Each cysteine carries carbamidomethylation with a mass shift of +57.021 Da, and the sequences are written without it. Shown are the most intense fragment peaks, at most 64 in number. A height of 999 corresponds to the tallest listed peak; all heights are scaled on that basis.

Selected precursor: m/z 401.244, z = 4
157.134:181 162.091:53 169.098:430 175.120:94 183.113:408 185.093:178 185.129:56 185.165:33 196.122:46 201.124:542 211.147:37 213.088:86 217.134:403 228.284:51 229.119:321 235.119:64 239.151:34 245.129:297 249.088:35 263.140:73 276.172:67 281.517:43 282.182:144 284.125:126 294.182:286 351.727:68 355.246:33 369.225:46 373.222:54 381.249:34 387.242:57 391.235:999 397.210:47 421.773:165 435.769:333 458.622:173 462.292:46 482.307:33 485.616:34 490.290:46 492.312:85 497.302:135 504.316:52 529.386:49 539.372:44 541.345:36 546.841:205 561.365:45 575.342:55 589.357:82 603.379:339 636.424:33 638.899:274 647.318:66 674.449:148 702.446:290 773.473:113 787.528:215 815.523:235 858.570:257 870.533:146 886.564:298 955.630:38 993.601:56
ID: LDPALVVRPHIPFK
Probability: 99%
Alternatives: none found
Share of listed intensity explained: 42% | Bond coverage: 8 of 13 | Organism: Bombyx mori | Order not fixed by the main ion series: L1-D2, V7-H10, F13-K14
Assignments:
ion	m/z
y_3	391.235
a_2	201.124
y_10^2+	603.379
b_2	229.119
y_2	294.182
y_11^2+	638.899
y_9^2+	546.841
y_12^3+	458.622
internal-PAL	282.182
y_8^2+	497.302
internal-DPA	284.125
y_2-18	276.172
y_8	993.601
y_3-18	373.222
y_4	504.316
b_4	397.210
y_3^2+	196.122
internal-VRPH	490.290
internal-PALV	381.249
internal-VVR	355.246
internal-PALVVR	636.424

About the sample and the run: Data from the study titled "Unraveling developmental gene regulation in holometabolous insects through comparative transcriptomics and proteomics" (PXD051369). The sample originates from Bombyx mori. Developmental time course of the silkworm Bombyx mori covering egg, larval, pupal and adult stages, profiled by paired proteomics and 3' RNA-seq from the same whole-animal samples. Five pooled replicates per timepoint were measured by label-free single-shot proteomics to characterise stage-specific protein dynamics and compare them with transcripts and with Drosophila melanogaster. Sample conditions: material: whole animal; time: pupa, day 3 post-pupation; stage: pupa. Protease for the digest: trypsin. The instrument in this experiment was Orbitrap Exploris 480; ions were fragmented by HCD.